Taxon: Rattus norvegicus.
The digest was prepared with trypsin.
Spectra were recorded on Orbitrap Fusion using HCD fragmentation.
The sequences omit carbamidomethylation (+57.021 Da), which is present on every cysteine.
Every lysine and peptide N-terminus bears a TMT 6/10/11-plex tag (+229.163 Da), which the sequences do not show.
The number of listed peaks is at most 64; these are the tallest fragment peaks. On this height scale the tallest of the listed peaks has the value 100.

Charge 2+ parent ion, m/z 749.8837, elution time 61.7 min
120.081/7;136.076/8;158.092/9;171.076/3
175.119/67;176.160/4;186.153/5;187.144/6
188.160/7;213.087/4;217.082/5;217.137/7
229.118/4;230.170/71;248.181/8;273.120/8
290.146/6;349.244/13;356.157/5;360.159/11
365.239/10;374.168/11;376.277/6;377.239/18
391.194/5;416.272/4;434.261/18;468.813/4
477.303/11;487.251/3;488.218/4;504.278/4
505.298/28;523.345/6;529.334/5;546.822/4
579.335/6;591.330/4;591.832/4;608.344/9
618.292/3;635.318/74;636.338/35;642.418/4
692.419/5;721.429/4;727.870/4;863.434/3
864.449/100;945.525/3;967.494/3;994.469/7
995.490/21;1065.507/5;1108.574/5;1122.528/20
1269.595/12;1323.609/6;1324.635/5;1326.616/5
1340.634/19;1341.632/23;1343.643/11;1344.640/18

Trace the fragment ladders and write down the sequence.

Precursor: m/z 749.8837; charge: 2+; neutral mass: 1497.753 Da.

Take water plus a proton (19.018) as the start and read the y series from the C-terminus:
y1 175.119: +156.101 = R
y2 290.146: +115.027 = D
y3 391.194: +101.048 = T
y4 504.278: +113.084 = L/I
y5 635.318: +131.040 = M
y7 863.434: +228.116 = tentatively D + L/I, or E + V, order unknown
y8 994.469: +131.035 = M
y9 1065.507: +71.038 = A
y10 1122.528: +57.021 = G
From the last y ion to the intact peptide (MH+): 376.23 = F with the terminal +229.16

b series from the N-terminal end, starting value H+ (1.007):
b1 377.239: +376.232 = F with the terminal +229.16
b2 434.261: +57.022 = G
b3 505.298: +71.037 = A
b4 636.338: +131.040 = M
b6 864.449: +228.111 = tentatively D + L/I, or E + V, or M + P, order unknown
b7 995.490: +131.041 = M
b8 1108.574: +113.084 = L/I
Last b ion to MH+ minus water: 372.18 = perhaps W + W

That gives FGAM[228.111 Da]MLTDR; these steps do not settle the rest. Read L as L or I.

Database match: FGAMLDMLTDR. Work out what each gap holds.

228.111 = LD (calculated 228.111)
The peptide's calculated mass is 1497.752 Da.

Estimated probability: 99%
Identified fragments:
120.081 → imm(F)
158.092 → y1-NH3
175.119 → y1
217.082 → internal TD
229.118 → internal LD
230.170 → tag ion
273.120 → y2-NH3
290.146 → y2
349.244 → a1
360.159 → internal MLD
374.168 → y3-NH3
377.239 → b1
391.194 → y3
434.261 → b2
477.303 → a3
487.251 → y4-NH3
504.278 → y4
505.298 → b3
608.344 → a4
618.292 → y5-NH3
635.318 → y5
636.338 → b4
863.434 → y7
864.449 → b6
967.494 → a7
994.469 → y8
995.490 → b7
1065.507 → y9
1108.574 → b8
1122.528 → y10